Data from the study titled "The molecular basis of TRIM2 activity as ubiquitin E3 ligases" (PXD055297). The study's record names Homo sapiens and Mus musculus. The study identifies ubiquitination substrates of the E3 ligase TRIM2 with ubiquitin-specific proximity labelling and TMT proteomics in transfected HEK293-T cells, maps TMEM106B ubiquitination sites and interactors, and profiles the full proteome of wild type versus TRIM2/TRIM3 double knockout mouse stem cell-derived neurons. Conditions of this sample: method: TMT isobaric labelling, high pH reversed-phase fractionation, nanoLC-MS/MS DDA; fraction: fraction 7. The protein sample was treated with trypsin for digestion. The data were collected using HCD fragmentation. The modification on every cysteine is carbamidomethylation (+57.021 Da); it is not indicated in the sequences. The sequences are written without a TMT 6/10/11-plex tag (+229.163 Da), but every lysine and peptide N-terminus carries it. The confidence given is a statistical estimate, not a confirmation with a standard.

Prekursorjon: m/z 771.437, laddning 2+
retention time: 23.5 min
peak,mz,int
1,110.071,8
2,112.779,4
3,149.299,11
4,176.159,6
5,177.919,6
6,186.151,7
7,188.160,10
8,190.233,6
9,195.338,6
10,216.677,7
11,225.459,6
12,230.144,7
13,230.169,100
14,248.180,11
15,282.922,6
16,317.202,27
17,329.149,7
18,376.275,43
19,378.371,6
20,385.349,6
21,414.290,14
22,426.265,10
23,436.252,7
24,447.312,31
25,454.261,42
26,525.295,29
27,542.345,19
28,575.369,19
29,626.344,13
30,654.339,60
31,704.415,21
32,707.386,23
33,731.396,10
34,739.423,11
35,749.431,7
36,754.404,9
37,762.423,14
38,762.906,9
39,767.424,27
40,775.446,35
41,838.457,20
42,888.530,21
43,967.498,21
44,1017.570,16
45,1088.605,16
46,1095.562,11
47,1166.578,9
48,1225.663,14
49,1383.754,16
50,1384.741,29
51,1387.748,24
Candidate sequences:
1) SHAEIAEQAK 99%
Modified residues: only the fixed ones; Theoretical neutral mass: 1540.8615 Da; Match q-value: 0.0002; Measured neutral mass: 1540.859 Da; Order not fixed by the main ion series: none
Fragment ions:
110.071  Imm-H
230.169  whole tag
317.202  b_1
376.275  y_1
426.265  a_2
436.252  b_2-H2O
447.312  y_2
454.261  b_2
525.295  b_3
575.369  y_3
626.344  a_4
654.339  b_4
704.415  y_4
739.423  a_5
762.423  prec-H2O++
767.424  b_5
775.446  y_5
838.457  b_6
888.530  y_6
967.498  b_7
1017.570  y_7
1088.605  y_8
1095.562  b_8
1166.578  b_9
1225.663  y_9